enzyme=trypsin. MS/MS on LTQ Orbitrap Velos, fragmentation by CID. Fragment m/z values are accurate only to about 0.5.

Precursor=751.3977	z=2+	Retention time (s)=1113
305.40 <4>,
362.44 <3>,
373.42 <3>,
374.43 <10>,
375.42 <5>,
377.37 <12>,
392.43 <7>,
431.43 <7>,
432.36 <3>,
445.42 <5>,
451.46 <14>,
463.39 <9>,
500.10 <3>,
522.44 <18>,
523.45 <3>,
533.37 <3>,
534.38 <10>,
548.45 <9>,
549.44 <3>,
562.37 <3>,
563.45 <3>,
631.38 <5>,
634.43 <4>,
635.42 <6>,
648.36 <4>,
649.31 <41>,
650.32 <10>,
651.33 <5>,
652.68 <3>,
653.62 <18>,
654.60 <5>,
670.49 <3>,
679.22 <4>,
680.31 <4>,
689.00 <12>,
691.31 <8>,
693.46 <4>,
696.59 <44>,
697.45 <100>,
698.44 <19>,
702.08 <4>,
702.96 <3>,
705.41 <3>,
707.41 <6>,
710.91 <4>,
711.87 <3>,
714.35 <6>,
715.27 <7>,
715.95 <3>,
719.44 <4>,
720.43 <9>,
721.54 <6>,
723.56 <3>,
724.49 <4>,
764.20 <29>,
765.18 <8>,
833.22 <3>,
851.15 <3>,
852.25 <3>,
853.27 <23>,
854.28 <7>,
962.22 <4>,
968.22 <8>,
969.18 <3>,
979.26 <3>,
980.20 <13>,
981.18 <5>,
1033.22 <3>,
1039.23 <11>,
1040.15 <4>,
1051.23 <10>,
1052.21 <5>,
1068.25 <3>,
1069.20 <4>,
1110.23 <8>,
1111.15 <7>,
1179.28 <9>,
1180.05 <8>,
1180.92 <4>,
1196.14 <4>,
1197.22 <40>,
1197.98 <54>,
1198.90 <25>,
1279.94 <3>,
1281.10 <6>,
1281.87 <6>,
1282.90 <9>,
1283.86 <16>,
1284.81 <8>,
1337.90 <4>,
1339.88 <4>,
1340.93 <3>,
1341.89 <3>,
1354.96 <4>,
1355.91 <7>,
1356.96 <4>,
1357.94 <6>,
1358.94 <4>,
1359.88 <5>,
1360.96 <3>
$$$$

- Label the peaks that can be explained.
  451.46 = y1 +K(+304.21), 522.44 = y2 +A, 853.27 = y5 +DSE, 968.22 = y6 +D, 1039.23 = y7 +A, 463.39 = b2 +(+304.21)-SA, 534.38 = b3 +A, 649.31 = b4 +D, 764.20 = b5 +D, 980.20 = b7 +SE, 1051.23 = b8 +A, 720.43 = y4-H2O, 631.38 = b4-H2O, 833.22 = b6-H2O, 523.45 = y2 isotope, 650.32 = b4 isotope, 721.54 = y4-H2O isotope, 765.18 = b5 isotope, 854.28 = y5 isotope, 969.18 = y6 isotope, 981.18 = b7 isotope, 1040.15 = y7 isotope, 1052.21 = b8 isotope

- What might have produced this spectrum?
  (+304.21)-SAADDSEAK(+304.21)
ID confidence: near certain, 99%

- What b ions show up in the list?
  b2, b3, b4, b5, b7 and b8.

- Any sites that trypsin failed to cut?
  It has none.

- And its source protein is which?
  Nucleoprotein TPR (Tpr, F1MA98, Rattus norvegicus), residues 291 to 299.